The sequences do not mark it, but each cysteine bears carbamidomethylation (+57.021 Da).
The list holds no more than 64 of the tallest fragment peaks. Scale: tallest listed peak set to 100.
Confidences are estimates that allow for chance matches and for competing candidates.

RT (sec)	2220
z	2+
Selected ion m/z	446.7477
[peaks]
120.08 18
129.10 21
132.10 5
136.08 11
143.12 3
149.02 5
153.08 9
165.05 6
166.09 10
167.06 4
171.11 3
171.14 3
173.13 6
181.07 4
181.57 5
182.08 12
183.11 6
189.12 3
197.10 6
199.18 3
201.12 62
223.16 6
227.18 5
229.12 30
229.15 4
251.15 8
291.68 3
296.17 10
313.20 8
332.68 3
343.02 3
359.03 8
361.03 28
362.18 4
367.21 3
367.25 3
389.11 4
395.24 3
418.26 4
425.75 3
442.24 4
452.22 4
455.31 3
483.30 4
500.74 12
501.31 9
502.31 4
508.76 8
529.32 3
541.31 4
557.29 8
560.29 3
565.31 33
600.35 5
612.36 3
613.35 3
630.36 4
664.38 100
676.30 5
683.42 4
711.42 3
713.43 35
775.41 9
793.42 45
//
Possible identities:
1) VEVGRVAY, 0.99
Modified residues: none | Chemical formula: C40H65N11O12 | Calculated mass: 891.4814 Da | Precursor error: -0.6 ppm | Intensity explained: 50% | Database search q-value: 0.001 | Source protein: Large ribosomal subunit protein eL14 (RPL14, P50914) | Protein's organism: Homo sapiens | Residues whose order the peaks leave open: G4-R5, V6-A7
Fragment ions: imm. Y 136.08, internal VA-CO 143.12, internal VA 171.11, y1 182.08, a2 201.12, b2 229.12, internal VGR 313.20, internal EVGR 442.24, b5 541.31, y5 565.31, y6 664.38, a7 683.42, b7 711.42, y7-H2O 775.41, y7 793.42

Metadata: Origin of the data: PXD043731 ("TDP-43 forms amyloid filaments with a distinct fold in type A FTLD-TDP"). The sample originates from Homo sapiens. Enzyme used for proteolysis: chymotrypsin. The instrument was Orbitrap Eclipse, and the fragmentation method was HCD.